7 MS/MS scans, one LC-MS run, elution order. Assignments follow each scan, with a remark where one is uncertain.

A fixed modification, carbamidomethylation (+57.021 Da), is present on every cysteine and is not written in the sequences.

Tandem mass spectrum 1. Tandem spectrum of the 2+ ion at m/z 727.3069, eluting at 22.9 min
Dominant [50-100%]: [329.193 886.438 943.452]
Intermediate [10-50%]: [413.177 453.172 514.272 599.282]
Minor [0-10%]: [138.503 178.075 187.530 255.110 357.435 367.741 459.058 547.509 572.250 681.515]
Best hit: TGS[Phospho]GQGPSSTGQPGR - likely, 80%; alternatively T[Phospho]GSGQGPSSTGQPGR - unlikely, 5%
Neutral mass: 1452.599 Da
What each peak is (best match):
y(3) 329.193
b(5)-H3PO4 413.177
y(5) 514.272
y(13)-H3PO4^2+ 599.282
y(9) 886.438
y(10) 943.452

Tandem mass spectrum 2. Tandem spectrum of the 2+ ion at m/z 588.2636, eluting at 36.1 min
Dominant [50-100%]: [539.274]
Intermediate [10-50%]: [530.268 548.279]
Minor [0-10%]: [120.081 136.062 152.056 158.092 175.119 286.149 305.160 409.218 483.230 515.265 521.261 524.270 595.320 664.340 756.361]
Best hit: [Acetyl]-SRQS[Phospho]SVSFR - probable, 95%
Theoretical neutral mass: 1174.5132 Da
Cleavages seen: 4 of 8
Neutral mass: 1174.513 Da
Order not fixed by the main ion series: S1-R2, Q3-S4, S5-V6, S7-F8
What each peak is:
immonium F 120.081
y(1)-NH3 158.092
y(1) 175.119
b(2) 286.149
y(2)-NH3 305.160
y(3) 409.218
b(4)-H3PO4 483.230
parent-H3PO4^2+ 539.274
y(5) 595.320
y(6)-H3PO4 664.340
b(7)-H3PO4 756.361

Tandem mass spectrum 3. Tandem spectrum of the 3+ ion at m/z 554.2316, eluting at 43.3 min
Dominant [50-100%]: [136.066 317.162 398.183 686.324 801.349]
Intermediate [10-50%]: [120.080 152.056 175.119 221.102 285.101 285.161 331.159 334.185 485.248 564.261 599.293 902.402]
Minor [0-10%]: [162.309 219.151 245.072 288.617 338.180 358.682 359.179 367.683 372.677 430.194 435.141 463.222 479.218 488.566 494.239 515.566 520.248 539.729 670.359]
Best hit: M[Oxidation]HLPS[Phospho]PTDSNFYR - confident, 99%
Theoretical neutral mass: 1659.6753 Da
Cleavages seen: 9 of 12
Neutral mass: 1659.673 Da
Order not fixed by the main ion series: M1-H2, P4-P6
What each peak is:
immonium F 120.080
y(1) 175.119
b(2)-CH4SO 221.102
b(2) 285.101
b(6)-H3PO4^2+ 331.159
b(3)-CH4SO 334.185
y(2) 338.180
b(3) 398.183
y(3) 485.248
b(10)-H3PO4^2+ 539.729
b(5)-H3PO4 564.261
y(4) 599.293
y(5) 686.324
y(6) 801.349
y(7) 902.402

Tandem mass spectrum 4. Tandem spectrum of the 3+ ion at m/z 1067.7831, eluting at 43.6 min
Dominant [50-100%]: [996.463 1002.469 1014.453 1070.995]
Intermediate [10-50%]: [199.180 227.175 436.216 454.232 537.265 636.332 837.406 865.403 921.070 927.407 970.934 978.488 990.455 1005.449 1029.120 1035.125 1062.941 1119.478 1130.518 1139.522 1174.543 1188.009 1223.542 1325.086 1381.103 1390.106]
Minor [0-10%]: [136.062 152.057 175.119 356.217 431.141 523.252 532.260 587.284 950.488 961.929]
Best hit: LLEGEDAHLS[Phospho]SSQFSSGSQSS[Phospho]RDVTSSSR - unlikely, 5%; alternatively LLEGEDAHLSSSQFS[Phospho]SGSQSS[Phospho]RDVTSSSR - unlikely, 5%; alternatively LLEGEDAHLSSSQFSS[Phospho]GSQSS[Phospho]RDVTSSSR - unlikely, 5%; alternatively LLEGEDAHLSSS[Phospho]QFSSGSQSS[Phospho]RDVTSSSR - unlikely, 5%
Neutral mass: 3200.327 Da
What each peak is (best match):
y(1) 175.119
a(2) 199.180
b(2) 227.175
b(3) 356.217
int EGED 431.141
y(4) 436.216
y(8)^2+ 454.232
y(10)-H3PO4^2+ 532.260
y(5) 537.265
y(6) 636.332
a(8) 837.406
b(8) 865.403
a(9) 950.488
b(9) 978.488
parent-H3PO4^3+ 1035.125

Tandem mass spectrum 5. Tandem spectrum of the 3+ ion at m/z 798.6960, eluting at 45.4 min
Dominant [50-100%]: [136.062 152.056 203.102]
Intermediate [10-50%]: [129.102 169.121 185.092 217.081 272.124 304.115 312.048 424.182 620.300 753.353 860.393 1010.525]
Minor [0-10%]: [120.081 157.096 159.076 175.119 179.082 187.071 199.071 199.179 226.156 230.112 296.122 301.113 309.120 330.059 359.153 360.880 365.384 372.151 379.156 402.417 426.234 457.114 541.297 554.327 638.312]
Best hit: VGDST[Phospho]PVSEKPVSAAVDANASESP - possible, 60%; alternatively VGDSTPVSEKPVS[Phospho]AAVDANASESP - unlikely, 15%; alternatively VGDSTPVS[Phospho]EKPVSAAVDANASESP - unlikely, 10%; alternatively VGDS[Phospho]TPVSEKPVSAAVDANASESP - unlikely, 5%
Neutral mass: 2393.066 Da
What each peak is (best match):
a(2) 129.102
b(2) 157.096
y(2)-H2O 185.092
y(2) 203.102
int SAA 230.112
b(3) 272.124
int DAN 301.113
int SES 304.115
b(4) 359.153
int DANA 372.151
int PVSAA 426.234
int PVSEK 541.297
b(7)-H3PO4 638.312
b(15)^2+ 753.353
b(17)^2+ 860.393

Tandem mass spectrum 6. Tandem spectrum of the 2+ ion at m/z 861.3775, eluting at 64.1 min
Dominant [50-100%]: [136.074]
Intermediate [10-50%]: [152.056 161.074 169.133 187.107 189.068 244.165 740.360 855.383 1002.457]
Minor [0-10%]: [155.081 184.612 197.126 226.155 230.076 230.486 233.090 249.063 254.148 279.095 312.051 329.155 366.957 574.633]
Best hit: GMYDGPVFDLTTT[Phospho]PK - likely, 65%; alternatively GMYDGPVFDLTT[Phospho]TPK - unlikely, 15%; alternatively GMYDGPVFDLT[Phospho]TTPK - unlikely, 10%
Neutral mass: 1720.740 Da
What each peak is (best match):
immonium Y 136.074
int GP 155.081
a(2) 161.074
int PV-CO 169.133
b(2) 189.068
int PV 197.126
y(2)-H2O 226.155
y(2) 244.165
int GPV 254.148
int YD 279.095
y(6) 740.360
y(7) 855.383
y(8) 1002.457

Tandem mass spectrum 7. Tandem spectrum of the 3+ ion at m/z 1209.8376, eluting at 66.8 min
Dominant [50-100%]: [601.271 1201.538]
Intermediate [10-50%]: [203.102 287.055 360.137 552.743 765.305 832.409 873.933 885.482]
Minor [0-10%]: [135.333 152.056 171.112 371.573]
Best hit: LGLGIDEDDPTADDTS[Phospho]AAVTEEMPPLEGDDDTSR - unlikely, 20%; alternatively LGLGIDEDDPTADDTSAAVT[Phospho]EEMPPLEGDDDTSR - unlikely, 15%; alternatively LGLGIDEDDPT[Phospho]ADDTSAAVTEEMPPLEGDDDTSR - unlikely, 15%; alternatively LGLGIDEDDPTADDT[Phospho]SAAVTEEMPPLEGDDDTSR - unlikely, 10%
Neutral mass: 3626.491 Da
What each peak is (best match):
b(2) 171.112
y(10)^2+ 552.743
y(11)^2+ 601.271
y(7) 765.305
y(11) 1201.538

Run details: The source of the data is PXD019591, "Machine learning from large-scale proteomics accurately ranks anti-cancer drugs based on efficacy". The sample was taken from Homo sapiens. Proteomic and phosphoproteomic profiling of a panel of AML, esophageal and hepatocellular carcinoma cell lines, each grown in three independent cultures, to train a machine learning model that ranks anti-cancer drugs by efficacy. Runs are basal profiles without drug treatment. Conditions of this sample: material: cancer cell line. Enzymatic digestion was performed using trypsin. What were the spectra measured on? Q Exactive Plus.